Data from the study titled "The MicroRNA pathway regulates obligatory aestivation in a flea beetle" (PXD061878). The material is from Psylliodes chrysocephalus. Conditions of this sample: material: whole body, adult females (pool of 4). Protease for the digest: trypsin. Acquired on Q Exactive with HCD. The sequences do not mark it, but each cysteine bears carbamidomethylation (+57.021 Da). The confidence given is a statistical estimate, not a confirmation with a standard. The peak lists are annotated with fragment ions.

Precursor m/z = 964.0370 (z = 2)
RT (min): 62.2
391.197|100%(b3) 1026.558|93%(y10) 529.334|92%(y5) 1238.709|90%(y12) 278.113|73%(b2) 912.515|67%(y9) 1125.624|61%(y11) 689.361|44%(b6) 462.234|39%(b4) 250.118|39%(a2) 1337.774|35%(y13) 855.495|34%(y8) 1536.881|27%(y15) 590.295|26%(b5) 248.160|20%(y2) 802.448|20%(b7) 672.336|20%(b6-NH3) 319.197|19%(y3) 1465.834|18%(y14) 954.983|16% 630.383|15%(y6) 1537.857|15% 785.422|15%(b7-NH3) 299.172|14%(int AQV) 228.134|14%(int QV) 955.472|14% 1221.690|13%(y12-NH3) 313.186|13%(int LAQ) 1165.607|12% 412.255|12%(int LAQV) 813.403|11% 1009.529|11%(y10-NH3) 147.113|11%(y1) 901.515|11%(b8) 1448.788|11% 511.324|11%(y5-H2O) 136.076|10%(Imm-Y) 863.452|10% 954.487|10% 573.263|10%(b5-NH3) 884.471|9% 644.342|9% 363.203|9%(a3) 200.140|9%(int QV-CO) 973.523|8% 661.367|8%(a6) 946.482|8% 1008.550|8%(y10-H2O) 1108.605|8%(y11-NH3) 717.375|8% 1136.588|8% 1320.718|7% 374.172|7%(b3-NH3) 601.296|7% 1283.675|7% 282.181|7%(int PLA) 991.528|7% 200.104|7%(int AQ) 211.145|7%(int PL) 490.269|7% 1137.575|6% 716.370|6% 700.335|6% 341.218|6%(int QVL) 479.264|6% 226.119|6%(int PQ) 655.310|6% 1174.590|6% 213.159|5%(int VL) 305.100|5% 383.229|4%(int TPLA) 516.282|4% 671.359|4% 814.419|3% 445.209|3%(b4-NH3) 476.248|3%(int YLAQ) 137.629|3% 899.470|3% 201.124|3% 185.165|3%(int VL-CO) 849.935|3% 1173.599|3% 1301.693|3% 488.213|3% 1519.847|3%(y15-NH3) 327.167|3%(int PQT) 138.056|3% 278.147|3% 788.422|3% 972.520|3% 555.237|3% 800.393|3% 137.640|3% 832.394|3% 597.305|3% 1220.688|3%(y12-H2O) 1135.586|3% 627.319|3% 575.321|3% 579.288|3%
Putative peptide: NYLAQVLVNGPQTPLATK
Confidence in the match: 99%
Modifications: none; Elemental formula: C87H143N23O26; Monoisotopic mass: 1926.0575 Da; Precursor mass error: +1.0 ppm; Bond coverage: 14 of 17; Source protein: Pyruvate carboxylase (PSYICH_LOCUS11609, A0A9P0CYZ9); Protein's organism: Psylliodes chrysocephalus; Observed mass: 1926.059 Da; Cleavage: one end was not made by the enzyme